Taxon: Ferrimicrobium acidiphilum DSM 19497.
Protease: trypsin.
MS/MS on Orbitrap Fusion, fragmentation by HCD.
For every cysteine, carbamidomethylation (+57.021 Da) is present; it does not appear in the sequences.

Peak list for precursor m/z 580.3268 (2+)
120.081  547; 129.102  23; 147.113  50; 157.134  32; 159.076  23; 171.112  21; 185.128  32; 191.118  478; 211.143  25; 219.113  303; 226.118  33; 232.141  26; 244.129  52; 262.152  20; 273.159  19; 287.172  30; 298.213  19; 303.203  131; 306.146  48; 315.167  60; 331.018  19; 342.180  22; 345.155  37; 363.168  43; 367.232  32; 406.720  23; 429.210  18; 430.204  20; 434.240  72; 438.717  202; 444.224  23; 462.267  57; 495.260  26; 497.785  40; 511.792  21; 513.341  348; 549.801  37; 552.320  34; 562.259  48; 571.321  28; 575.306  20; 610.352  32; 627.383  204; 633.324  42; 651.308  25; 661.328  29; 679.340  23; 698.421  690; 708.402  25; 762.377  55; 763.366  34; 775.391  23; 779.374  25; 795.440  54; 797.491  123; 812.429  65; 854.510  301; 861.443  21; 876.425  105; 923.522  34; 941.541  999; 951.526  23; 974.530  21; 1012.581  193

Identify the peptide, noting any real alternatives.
{"FASGVANPIGVK": "99%"}

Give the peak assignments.
147.113 [y1] | 303.203 [y3] | 513.341 [y5] | 627.383 [y6] | 698.421 [y7] | 797.491 [y8] | 854.510 [y9] | 941.541 [y10] | 1012.581 [y11] | 219.113 [b2] | 306.146 [b3] | 363.168 [b4] | 129.102 [y1-18] | 610.352 [y6-17] | 462.267 [y10-18(2+)] | 497.785 [y11-18(2+)] | 345.155 [b4-18] | 444.224 [b5-18] | 191.118 [a2] | 571.321 [prec-18(2+)] | 159.076 [internal-AS] | 171.112 [internal-VA] | 211.143 [internal-PI] | 226.118 [internal-SGV-18] | 244.129 [internal-SGV] | 315.167 [internal-ASGV] | 342.180 [internal-GVAN] | 367.232 [internal-PIGV] | 120.081 [immonium F]
Another precursor seems to contribute: AILVTVGASDGR/2 at m/z 579.83, with 185.128 [b2] | 232.141 [y2] | 298.213 [b3] | 562.259 [y6] | 661.328 [y7] | 762.377 [y8] | 861.443 [y9] | 974.530 [y10]